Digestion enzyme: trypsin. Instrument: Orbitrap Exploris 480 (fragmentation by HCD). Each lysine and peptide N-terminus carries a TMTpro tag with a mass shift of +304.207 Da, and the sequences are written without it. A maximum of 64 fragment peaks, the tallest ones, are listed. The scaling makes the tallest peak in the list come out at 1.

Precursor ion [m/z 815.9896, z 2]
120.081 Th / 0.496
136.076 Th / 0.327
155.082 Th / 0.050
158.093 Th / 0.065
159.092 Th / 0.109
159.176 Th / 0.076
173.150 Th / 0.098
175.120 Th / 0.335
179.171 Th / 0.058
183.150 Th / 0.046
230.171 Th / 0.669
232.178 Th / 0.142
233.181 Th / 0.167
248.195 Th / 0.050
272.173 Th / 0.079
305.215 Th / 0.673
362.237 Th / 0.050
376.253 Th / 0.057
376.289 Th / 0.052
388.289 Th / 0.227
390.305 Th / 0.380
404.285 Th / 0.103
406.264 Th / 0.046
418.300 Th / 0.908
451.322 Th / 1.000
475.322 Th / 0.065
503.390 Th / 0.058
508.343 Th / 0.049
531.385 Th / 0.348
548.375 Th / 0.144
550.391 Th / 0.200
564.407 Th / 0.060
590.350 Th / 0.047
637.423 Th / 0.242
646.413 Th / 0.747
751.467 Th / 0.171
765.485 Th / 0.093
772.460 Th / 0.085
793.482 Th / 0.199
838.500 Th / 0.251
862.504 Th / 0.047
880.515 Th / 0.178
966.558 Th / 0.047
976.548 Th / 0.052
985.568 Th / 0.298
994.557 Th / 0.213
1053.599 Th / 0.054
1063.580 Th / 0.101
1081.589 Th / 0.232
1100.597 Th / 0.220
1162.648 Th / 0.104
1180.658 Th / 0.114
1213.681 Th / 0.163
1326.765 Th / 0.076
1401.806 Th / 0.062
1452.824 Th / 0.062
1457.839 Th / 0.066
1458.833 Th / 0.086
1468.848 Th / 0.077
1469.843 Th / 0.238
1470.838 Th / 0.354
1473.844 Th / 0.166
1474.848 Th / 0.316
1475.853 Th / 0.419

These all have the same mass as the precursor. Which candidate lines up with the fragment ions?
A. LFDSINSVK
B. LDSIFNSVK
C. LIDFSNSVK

Answer: C
b and y ions that find a matching peak: 10 for A, 10 for B and 16 for C.

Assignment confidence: 99%
Annotated peaks:
120.081 → imm F
305.215 → intact tag
390.305 → a1
418.300 → b1
451.322 → y1
503.390 → a2
531.385 → b2
550.391 → y2
637.423 → y3
646.413 → b3
751.467 → y4
765.485 → a4
793.482 → b4
838.500 → y5
862.504 → b5-18
880.515 → b5
966.558 → a6
976.548 → b6-18
985.568 → y6
994.557 → b6
1053.599 → a7
1063.580 → b7-18
1081.589 → b7
1100.597 → y7
1162.648 → b8-18
1180.658 → b8
1213.681 → y8